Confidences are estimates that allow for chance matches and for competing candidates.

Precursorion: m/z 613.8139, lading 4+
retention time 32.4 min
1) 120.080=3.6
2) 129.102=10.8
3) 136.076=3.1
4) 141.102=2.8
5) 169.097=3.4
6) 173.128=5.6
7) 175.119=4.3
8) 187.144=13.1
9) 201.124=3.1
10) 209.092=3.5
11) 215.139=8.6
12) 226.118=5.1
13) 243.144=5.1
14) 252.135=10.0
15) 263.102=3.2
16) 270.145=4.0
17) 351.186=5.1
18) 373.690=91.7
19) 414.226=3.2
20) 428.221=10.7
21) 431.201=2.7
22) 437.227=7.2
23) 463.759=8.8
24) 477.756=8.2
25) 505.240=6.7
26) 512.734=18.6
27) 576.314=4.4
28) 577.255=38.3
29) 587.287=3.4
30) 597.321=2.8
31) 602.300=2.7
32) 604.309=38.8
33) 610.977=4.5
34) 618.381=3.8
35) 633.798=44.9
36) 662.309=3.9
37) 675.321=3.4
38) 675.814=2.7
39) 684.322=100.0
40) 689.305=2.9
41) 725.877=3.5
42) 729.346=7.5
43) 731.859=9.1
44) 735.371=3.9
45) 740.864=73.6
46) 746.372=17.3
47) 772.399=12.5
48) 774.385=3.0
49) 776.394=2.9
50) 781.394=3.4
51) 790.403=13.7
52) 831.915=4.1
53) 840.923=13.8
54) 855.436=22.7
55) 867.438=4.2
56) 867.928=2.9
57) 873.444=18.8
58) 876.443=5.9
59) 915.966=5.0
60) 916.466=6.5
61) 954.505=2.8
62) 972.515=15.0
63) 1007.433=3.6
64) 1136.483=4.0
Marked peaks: y(11)^2 684.322 | y(6)^2 373.690 | y(12)^2 740.864 | y(10)^2 633.798 | b(5) 604.309 | y(9)^2 577.255 | b(8)-H2O 855.436 | b(8) 873.444 | y(8)^2 512.734 | y(6) 746.372 | b(9) 972.515 | y(14)^2 840.923 | y(13)^2 790.403 | int(LT-CO) 187.144 | b(7) 772.399 | b(8)-H2O^2 428.221 | int(PAT-H2O) 252.135 | y(12)-H2O^2 731.859 | int(LT) 215.139 | b(9)-H2O^2 477.756 | y(6)-NH3 729.346 | b(8)^2 437.227 | b(4) 505.240 | y(16)-H2O^2 13C 916.466 | y(15)^2 876.443 | int(TV-CO) 173.128 | b(2)-NH3 226.118 | b(6)^2 351.186 | b(2) 243.144 | y(16)-H2O^2 915.966 | a(5) 576.314 | y(1) 175.119 | y(15)-H2O^2 867.438 | y(14)-H2O^2 831.915 | y(9)-NH3 1136.483 | int(PAT) 270.145 | y(8)-NH3 1007.433 | F immonium 120.080 | b(5)-NH3 587.287 | y(11)-H2O^2 675.321 | int(PA) 169.097 | y(13)-H2O^2 781.394 | int(FD) 263.102 | int(TV) 201.124 | Y immonium 136.076 | y(15)-NH3^2 867.928 | b(9)-H2O 954.505 | int(PA-CO) 141.102 | y(11)-NH3^2 675.814 | y(7)^2 431.201
Putative peptide: NKFDVPATVLTIEYDPNRTCR, probability 98%
Molecular formula: C107H170N30O34S
Calculated monoisotopic mass: 2451.2216 Da
Share of listed intensity explained: 92%
Bonds covered: 14 of 20
Protein's organism: Akkermansia muciniphila
Precursor neutral mass: 2451.226 Da
Residues whose order the peaks leave open: N1-K2, F3-D4, P16-C20

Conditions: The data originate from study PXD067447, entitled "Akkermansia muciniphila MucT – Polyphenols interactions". Biological source: Akkermansia muciniphila ATCC BAA-835. The sample: strain: MucT (ATCC BAA-835); material: cells; medium: basal medium; treatment: vehicle control; time: 21 h. The proteins had been digested by trypsin. The fragmentation method was HCD, and the measurements were made on Orbitrap Exploris 480.